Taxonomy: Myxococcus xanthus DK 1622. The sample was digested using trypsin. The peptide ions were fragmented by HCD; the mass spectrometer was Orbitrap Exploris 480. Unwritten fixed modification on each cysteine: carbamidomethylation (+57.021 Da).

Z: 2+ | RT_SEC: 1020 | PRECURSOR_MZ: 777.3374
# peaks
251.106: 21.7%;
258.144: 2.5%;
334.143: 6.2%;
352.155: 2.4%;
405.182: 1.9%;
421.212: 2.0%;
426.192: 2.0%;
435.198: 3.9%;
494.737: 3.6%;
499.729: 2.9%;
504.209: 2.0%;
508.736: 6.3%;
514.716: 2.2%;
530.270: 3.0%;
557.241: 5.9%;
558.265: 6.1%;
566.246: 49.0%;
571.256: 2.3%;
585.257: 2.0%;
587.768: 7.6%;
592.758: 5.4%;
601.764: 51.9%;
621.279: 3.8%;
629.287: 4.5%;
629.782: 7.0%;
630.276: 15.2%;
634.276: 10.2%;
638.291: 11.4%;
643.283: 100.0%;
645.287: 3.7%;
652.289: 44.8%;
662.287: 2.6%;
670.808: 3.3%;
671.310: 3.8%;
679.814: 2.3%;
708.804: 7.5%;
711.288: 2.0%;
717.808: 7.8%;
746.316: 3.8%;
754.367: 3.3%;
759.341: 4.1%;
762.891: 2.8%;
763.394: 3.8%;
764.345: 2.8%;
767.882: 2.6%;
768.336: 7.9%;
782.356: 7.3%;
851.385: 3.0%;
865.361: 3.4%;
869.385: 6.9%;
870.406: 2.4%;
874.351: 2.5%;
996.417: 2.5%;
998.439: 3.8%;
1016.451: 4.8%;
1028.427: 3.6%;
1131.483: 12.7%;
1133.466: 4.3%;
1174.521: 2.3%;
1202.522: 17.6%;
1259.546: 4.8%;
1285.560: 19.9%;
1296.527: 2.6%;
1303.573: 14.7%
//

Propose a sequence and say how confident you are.
GSIYHSHSFDATMT
Probability: 0.99
Alternatives: none

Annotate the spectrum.
251.11 = y2 | 258.14 = b3 | 334.14 = y3-H2O | 352.16 = y3 | 405.18 = y4-H2O | 421.21 = b4 | 426.19 = b8-H2O++ | 435.20 = b8++ | 499.73 = b9-H2O++ | 508.74 = b9++ | 530.27 = a5 | 557.24 = b10-H2O++ | 558.27 = b5 | 566.25 = b10++ | 592.76 = b11-H2O++ | 601.76 = b11++ | 643.28 = b12-H2O++ | 652.29 = b12++ | 708.80 = b13-H2O++ | 717.81 = b13++ | 754.37 = a7 | 764.35 = b7-H2O | 768.34 = prec-H2O++ | 782.36 = b7 | 851.39 = b8-H2O | 869.39 = b8 | 996.42 = y9 | 998.44 = b9-H2O | 1016.45 = b9 | 1131.48 = b10 | 1133.47 = y10 | 1174.52 = a11 | 1202.52 = b11 | 1285.56 = b12-H2O | 1296.53 = y11 | 1303.57 = b12

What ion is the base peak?
What appears at m/z 643.283 is b12-H2O++, namely the first 12 residues (GSIYHSHSFDAT), charge 2+ after loss of water.